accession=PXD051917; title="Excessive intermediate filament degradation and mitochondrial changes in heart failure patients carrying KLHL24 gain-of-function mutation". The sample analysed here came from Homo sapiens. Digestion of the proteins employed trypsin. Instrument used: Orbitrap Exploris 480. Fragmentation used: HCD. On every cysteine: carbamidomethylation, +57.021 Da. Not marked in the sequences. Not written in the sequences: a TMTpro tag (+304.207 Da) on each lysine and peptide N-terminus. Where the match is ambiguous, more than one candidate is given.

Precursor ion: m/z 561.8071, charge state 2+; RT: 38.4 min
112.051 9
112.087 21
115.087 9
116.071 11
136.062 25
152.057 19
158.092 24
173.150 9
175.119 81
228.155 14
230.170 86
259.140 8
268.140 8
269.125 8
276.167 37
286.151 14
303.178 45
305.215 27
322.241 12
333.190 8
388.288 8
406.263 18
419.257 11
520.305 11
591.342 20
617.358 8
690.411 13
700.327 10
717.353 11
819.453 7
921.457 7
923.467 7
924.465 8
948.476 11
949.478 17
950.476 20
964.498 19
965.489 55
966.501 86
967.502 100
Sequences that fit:
1) TPNTETR [0.95]
Chemical formula: C40[13C]7H80N12[15N]2O17
Precursor mass error: -0.4 ppm
Share of listed intensity explained: 27%
Protein's organism: Homo sapiens
Peak labels: imm. R-NH3 = 112.09; y1-NH3 = 158.09; y1 = 175.12; y2-NH3 = 259.14; y2 = 276.17; intact tag = 305.22; b1 = 406.26; b3 = 617.36; y6-NH3 = 700.33; y6 = 717.35